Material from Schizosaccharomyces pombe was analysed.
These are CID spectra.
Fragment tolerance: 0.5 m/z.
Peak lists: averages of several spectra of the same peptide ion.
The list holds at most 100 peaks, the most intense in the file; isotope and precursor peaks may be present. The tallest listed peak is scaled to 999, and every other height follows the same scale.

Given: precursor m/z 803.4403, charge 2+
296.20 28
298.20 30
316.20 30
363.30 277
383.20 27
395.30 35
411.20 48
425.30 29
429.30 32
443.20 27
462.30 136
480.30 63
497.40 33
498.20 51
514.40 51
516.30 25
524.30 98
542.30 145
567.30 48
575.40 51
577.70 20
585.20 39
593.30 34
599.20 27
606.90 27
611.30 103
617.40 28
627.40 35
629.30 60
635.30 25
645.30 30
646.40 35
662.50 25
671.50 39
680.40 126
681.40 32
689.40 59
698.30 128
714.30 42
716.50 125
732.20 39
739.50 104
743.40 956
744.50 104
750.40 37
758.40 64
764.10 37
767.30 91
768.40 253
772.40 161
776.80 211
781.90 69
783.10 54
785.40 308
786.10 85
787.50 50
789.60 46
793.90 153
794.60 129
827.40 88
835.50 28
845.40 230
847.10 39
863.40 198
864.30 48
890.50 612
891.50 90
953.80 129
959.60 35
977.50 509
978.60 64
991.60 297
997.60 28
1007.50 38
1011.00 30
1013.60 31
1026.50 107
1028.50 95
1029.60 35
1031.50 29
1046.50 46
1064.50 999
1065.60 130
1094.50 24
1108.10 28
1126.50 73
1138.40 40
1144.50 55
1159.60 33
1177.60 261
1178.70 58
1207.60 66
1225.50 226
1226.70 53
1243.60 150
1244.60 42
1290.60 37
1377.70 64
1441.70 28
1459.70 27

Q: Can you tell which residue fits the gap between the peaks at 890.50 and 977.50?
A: Difference 87.00, in line with serine (S) (residue mass 87.03).

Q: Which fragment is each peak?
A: y4 (462.30) | y5 (575.40) | y6 (646.40) | y7 (743.40) | y8 (890.50) | y9 (977.50) | y10 (1064.50) | y11 (1177.60) | y13 (1377.70) | y13 2+ (689.40) | b3 (316.20) | b4 (429.30) | b5 (542.30) | b7 (716.50) | b8 (863.40) | b10 (1031.50) | b11 (1144.50) | b12 (1243.60) | b14 (1459.70) | y10-H2O (1046.50) | y11-H2O (1159.60) | y13-H2O 2+ (680.40) | b3-H2O (298.20) | b4-H2O (411.20) | b5-H2O (524.30) | b6-H2O (611.30) | b7-H2O (698.30) | b8-H2O (845.40) | b10-H2O (1013.60) | b11-H2O (1126.50) | b14-H2O (1441.70) | y3 or y7-H2O 2+ (363.30) | precursor-H2O 2+ (794.60) | y7 isotope (744.50) | b8 isotope (864.30) | y8 isotope (891.50) | y9 isotope (978.60) | y10 isotope (1065.60) | y11 isotope (1178.70) | b12 isotope (1244.60)

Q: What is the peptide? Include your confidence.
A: VESLLSSFPALVSEK (high, 99%)

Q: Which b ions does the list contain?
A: b3, b4, b5, b7, b8, b10, b11, b12 and b14.

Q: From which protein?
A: Coatomer subunit delta (ret2, O74496), residues 29 to 43.